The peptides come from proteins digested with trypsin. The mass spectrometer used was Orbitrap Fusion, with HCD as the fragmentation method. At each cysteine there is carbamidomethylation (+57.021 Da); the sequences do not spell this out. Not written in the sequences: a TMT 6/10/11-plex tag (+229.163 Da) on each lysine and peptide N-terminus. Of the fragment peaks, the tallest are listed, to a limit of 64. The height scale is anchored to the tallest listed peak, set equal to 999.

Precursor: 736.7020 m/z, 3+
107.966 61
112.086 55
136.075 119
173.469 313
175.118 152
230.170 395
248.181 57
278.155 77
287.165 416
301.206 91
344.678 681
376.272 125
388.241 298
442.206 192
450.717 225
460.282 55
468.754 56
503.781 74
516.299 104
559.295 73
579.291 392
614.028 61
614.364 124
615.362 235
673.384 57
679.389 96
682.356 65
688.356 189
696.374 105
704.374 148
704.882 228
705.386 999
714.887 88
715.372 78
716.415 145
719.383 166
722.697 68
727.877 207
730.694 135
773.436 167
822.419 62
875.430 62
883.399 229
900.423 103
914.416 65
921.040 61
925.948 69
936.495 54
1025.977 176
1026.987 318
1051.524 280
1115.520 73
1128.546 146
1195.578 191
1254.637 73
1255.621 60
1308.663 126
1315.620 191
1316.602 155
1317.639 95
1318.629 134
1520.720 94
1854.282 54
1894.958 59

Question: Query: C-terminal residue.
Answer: Arginine, symbol R.

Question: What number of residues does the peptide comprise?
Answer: It contains 18 residues.

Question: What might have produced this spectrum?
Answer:
- QTGVTGYDSGLPN[Deamidated]DQNRR (99%)

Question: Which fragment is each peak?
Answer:
R-NH3 immonium 112.086
Y immonium 136.075
y1+ 175.118
whole tag 230.170
y4++ 287.165
y5++ 344.678
y7-NH3++ 442.206
y7++ 450.717
b3+ 516.299
y10++ 579.291
b4+ 615.362
y5+ 688.356
b5+ 716.415
parent-H2O+++ 730.694
b6+ 773.436
y7-NH3+ 883.399
y7+ 900.423
b7+ 936.495
b8+ 1051.524
b10+ 1195.578
b11+ 1308.663

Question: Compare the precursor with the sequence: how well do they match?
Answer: +3.3 ppm, based on a calculated m/z of 736.6996.

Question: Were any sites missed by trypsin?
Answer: After R17; 1 in total.